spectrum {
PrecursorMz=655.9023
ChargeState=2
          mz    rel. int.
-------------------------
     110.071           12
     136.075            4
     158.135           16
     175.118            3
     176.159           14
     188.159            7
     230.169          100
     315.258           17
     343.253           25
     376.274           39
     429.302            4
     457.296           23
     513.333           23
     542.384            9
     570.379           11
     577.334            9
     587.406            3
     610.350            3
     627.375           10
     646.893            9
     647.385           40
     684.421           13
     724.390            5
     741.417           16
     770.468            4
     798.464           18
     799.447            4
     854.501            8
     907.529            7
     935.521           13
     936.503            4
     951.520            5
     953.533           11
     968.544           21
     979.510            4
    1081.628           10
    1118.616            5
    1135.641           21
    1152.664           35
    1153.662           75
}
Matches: {"(+229.16)-LNLNNHK(+229.16)": 0.99}
Mass error: +2.2 ppm
Share of listed intensity explained: 66%
Bonds covered: 6 of 6
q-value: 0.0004
Precursor neutral mass: 1309.790 Da
Order not fixed by the main ion series: none
Peaks accounted for:
m/z 110.071: immonium H
m/z 230.169: whole tag
m/z 315.258: a1
m/z 343.253: b1
m/z 376.274: y1
m/z 429.302: a2
m/z 457.296: b2
m/z 513.333: y2
m/z 542.384: a3
m/z 570.379: b3
m/z 610.350: y3-NH3
m/z 627.375: y3
m/z 646.893: p-H2O++
m/z 647.385: p-NH3++
m/z 684.421: b4
m/z 724.390: y4-NH3
m/z 741.417: y4
m/z 770.468: a5
m/z 798.464: b5
m/z 854.501: y5
m/z 907.529: a6
m/z 935.521: b6
m/z 951.520: y6-NH3
m/z 968.544: y6

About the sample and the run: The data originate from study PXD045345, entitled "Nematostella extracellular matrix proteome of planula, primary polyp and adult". The sample derives from Nematostella vectensis. Sample conditions: material: decellularized mesoglea (extracellular matrix). Cleaved with trypsin. The mass spectrometer was Q Exactive.